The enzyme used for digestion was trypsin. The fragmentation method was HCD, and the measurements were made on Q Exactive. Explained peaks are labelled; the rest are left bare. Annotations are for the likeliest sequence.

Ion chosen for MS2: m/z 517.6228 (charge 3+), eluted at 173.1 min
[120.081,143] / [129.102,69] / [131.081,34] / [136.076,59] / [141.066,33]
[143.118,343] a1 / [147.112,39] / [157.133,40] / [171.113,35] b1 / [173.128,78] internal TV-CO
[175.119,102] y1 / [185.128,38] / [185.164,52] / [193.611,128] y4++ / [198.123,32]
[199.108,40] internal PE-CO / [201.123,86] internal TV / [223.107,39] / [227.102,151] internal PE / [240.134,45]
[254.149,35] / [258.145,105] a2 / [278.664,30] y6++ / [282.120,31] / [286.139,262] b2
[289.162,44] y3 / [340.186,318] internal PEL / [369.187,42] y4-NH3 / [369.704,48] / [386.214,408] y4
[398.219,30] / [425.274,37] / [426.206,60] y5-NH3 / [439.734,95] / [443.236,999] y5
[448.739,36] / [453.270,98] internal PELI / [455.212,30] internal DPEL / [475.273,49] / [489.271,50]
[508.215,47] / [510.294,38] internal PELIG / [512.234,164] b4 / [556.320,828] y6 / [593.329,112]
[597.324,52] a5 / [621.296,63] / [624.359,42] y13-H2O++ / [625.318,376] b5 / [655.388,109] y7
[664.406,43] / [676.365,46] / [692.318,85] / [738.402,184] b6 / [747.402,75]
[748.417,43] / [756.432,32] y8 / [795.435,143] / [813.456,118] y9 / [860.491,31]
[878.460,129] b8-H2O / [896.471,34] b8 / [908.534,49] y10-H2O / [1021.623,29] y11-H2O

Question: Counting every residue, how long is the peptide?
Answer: Number of residues: 15.

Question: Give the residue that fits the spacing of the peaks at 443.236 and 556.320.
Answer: They sit 113.084 apart, and that matches leucine or isoleucine (L/I) (residue mass 113.084).

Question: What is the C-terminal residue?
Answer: Arginine, i.e. R.

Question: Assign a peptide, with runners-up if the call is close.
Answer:
1. [Carbamidomethyl]-IDPELIGTVIGPGGR (prob. 90%)

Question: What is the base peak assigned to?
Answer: m/z 443.236 is due to y5, that is, the last 5 residues (GPGGR), charge 1+.

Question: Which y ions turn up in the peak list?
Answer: y1, y3, y4, y5, y6, y7, y8 and y9.

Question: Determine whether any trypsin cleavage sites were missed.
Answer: Zero missed sites.

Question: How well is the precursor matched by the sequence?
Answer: The calculated m/z equals 517.6227; accordingly, the error equals +0.1 ppm.